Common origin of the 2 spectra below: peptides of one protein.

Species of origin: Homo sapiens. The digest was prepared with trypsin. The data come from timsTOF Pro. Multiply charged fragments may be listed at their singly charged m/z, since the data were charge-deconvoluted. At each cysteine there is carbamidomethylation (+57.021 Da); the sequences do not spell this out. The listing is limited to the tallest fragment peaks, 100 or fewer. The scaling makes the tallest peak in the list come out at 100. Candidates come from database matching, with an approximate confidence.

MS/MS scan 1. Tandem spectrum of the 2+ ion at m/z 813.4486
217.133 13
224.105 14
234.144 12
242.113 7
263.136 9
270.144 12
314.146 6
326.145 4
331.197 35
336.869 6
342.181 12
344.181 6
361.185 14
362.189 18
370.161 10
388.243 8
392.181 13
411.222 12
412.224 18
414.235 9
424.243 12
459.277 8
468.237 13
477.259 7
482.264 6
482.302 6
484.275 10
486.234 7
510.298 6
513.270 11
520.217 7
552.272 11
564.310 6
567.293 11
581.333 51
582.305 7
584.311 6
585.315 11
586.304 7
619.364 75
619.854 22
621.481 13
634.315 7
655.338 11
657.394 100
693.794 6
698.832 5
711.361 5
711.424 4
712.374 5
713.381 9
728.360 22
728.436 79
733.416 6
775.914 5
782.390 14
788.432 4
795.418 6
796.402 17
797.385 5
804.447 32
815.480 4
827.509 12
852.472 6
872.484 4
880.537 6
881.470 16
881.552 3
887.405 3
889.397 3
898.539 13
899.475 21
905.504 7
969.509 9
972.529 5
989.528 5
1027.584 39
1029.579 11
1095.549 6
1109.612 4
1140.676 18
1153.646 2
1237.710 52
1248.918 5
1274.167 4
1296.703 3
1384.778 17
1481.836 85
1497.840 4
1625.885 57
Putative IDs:
#1 GSPFPLEAVAPTKPSK (confidence 99%)
Explained peaks:
ion	m/z
y2	234.144
y3	331.197
y6	657.394
y7	728.436
y8	827.509
y9	898.539
y10	1027.584
y11	1140.676
y12	1237.710
y12 2+	619.364
y13	1384.778
y14	1481.836
b3	242.113
b5	486.234
b7	728.360
b10	969.509
y9-H2O	880.537
b3-H2O	224.105
precursor-H2O 2+	804.447
precursor	1625.885
int. APT	270.144
int. PFP	342.181
int. PLEA	411.222
int. TKPS	414.235
int. PLEAVA	581.333
int. PFPLE	584.311

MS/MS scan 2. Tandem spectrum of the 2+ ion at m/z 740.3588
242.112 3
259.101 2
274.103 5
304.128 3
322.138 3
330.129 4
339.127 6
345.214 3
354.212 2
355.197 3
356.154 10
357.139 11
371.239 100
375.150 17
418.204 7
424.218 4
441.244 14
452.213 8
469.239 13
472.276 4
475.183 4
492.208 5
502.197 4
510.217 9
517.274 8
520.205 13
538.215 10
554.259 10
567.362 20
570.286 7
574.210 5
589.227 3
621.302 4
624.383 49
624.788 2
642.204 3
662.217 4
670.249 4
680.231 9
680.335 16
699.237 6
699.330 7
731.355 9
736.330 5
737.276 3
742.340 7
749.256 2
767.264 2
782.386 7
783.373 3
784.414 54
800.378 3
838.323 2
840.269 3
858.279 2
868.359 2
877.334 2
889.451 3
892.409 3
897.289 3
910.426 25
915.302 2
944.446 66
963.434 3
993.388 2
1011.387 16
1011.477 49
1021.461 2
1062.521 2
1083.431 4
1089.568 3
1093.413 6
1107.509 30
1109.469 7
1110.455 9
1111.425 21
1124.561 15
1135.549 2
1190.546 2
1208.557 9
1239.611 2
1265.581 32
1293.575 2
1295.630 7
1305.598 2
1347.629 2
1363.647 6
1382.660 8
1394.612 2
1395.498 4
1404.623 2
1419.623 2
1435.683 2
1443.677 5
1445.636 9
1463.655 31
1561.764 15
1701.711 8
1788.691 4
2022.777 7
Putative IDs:
#1 PSGNLTETYVQDR (confidence 99%)
Explained peaks:
ion	m/z
y3	418.204
y4	517.274
y5	680.335
y7	910.426
y8	1011.477
y9	1124.561
y11	1295.630
y12	1382.660
b3	242.112
b4	356.154
b5	469.239
b6	570.286
b7	699.330
b8	800.378
b9	963.434
b10	1062.521
b11	1190.546
b12	1305.598
y7-H2O	892.409
y9-NH3 2+	554.259
b4-NH3	339.127
b5-NH3	452.213
a5	441.244
precursor-H2O 2+	731.355
int. SGN	259.101

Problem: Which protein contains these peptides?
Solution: Filamin-A (FLNA, P21333).